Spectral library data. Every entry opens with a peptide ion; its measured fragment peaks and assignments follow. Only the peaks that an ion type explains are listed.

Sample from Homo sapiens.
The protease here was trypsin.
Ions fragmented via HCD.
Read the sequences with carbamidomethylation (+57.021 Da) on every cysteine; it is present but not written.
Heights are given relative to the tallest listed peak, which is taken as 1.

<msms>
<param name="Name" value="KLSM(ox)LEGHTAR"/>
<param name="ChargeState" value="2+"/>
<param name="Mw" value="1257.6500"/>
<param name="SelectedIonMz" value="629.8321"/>
<mzs>110.071 175.119 224.176 242.187 347.203 541.287 670.324 783.410 866.447 953.485 1017.478 1066.568</mzs>
<intensities>0.04 0.33 0.11 0.15 0.10 0.63 0.44 0.40 0.30 1.00 0.29 0.35</intensities>
<label>"imm H" "y1" "b2-H2O" "b2" "y3" "y5" "y6" "y7" "y8-CH4SO" "y9-CH4SO" "y9" "y10-CH4SO"</label>
</msms>
Reliability: confident